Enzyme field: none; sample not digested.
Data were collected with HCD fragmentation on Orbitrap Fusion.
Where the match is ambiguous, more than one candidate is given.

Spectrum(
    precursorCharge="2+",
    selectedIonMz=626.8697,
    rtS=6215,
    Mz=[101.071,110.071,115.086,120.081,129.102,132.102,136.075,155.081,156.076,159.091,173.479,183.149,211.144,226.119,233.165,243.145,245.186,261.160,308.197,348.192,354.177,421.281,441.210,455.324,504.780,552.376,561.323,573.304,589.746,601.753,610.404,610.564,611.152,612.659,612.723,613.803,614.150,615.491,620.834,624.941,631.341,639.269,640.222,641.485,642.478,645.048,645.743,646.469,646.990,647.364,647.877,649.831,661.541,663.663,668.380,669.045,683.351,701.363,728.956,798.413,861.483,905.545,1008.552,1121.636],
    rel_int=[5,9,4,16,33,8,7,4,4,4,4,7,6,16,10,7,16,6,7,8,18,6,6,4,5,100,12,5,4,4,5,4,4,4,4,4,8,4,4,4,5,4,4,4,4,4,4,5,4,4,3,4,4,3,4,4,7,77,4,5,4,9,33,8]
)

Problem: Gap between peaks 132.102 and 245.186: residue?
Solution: The two peaks differ by 113.084; this matches leucine or isoleucine (L/I), residue mass 113.084.

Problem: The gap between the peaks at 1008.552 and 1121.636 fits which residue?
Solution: Spacing 113.084 -> leucine or isoleucine (L/I), residue mass 113.084.

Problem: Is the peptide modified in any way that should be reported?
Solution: No modifications to list.

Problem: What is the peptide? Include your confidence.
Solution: FLSPQQPPLLL
Reliability: almost certain, 99%

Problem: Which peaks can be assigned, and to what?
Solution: y5 at 552.376; b6 at 701.363; b9 at 1008.552; internal PQQ at 354.177; y2 at 245.186; internal PQ at 226.119; F immonium at 120.081; a2 at 233.165; y8 at 905.545; b3 at 348.192; b10 at 1121.636; y1 at 132.102; internal PPL at 308.197; internal PL-CO at 183.149; b6-H2O at 683.351; internal PPLL at 421.281; internal PL at 211.144; internal SPQQ at 441.210; b2 at 261.160; b5 at 573.304; b7 at 798.413; Q immonium at 101.071; y4 at 455.324

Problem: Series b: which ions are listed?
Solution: b2, b3, b5, b6, b7, b9 and b10.

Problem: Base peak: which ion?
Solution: m/z 552.376, ion y5, the last 5 residues (PPLLL), charge 1+.

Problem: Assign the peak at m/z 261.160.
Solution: m/z 261.160 represents b2, namely the first 2 residues (FL), charge 1+.

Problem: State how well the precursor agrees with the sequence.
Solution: Expected m/z 626.8686; deviation +1.7 ppm.